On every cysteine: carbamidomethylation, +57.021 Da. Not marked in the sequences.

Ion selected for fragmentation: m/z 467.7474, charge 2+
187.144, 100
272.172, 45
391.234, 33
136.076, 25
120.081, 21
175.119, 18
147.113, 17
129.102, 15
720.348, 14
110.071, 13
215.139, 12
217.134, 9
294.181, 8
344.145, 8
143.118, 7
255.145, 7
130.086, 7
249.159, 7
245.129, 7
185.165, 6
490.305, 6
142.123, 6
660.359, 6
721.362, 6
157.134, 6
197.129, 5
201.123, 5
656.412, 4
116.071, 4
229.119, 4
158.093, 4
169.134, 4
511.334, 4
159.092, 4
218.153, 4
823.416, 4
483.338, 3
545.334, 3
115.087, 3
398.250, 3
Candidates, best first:
1. TIDDVPFK | 99%
Monoisotopic mass: 933.4807 Da | Precursor mass error: -0.5 ppm | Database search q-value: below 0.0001 | Protein: Folliculin-interacting protein 1 (FNIP1, Q8TF40) | Location: 848-855 | Measured neutral mass: 933.480 Da | Order not fixed by the main ion series: T1-I2
Fragment ions: 120.081 [immonium F] | 129.102 [y1-H2O] | 130.086 [y1-NH3] | 147.113 [y1] | 187.144 [a2] | 197.129 [b2-H2O] | 201.123 [ID-CO internal] | 215.139 [b2] | 217.134 [PF-CO internal] | 229.119 [ID internal] | 245.129 [PF internal] | 294.181 [y2] | 344.145 [IDD internal] | 391.234 [y3] | 490.305 [y4]

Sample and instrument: The sample analysed here came from Homo sapiens. The sample: strain: U2OS; material: cells; genotype: TMEM55B wild type-GFP expression (adenovirus); treatment: sodium arsenite; dose: 300 µM; time: 2 h; extract: GFP pull-down, gel band, chymotrypsin digest. Tandem mass spectra were obtained on Orbitrap Fusion Lumos by means of HCD fragmentation.